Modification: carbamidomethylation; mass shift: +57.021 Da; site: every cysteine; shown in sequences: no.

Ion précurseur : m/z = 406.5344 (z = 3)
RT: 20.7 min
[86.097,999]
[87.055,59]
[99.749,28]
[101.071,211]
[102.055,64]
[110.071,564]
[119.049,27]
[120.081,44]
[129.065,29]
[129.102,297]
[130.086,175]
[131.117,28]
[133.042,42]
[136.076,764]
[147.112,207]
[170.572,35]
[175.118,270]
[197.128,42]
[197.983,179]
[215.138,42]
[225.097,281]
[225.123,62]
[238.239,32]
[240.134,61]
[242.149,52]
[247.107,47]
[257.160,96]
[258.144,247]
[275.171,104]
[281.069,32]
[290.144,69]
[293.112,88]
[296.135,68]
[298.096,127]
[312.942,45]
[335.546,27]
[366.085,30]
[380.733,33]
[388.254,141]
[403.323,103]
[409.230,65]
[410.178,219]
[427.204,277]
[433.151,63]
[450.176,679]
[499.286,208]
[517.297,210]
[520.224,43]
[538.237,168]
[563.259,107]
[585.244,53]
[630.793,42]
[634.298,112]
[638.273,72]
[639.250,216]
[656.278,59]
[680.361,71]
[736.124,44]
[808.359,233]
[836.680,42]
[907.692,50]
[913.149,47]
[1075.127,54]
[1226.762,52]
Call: HSANQYEIQK, firm, 99%
Mods: none
Calculated mass: 1216.5836 Da
Mass error: -1.9 ppm
Protein match: SH3_10 domain-containing protein (A0A5K4F489)
Position in protein: 810-819
Species: Schistosoma mansoni
Precursor neutral mass: 1216.581 Da
Peak assignments:
ion	m/z
immonium L/I	86.097
immonium N	87.055
immonium Q	101.071
immonium E	102.055
immonium H	110.071
y1-18	129.102
y1-17	130.086
immonium Y	136.076
y1	147.112
b2	225.097
internal IQ	242.149
y2-18	257.160
y2-17	258.144
y2	275.171
internal YE	293.112
b3	296.135
y3	388.254
b4	410.178
y4-18	499.286
y4	517.297
b5-18	520.224
b5	538.237
y5	680.361
Probably co-isolated: LCHSSAICDR (3+), giving y1 175.118, y2 290.144, y3 450.176, y4 563.259, b5 585.244, y5 634.298, b6 656.278, y7 808.359

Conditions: Source organism: Schistosoma mansoni. Experimental condition: material: esophageal fragment of adult worm; time: adult, 45 days after mouse infection. The proteins underwent trypsin digestion. Instrument = Q Exactive HF.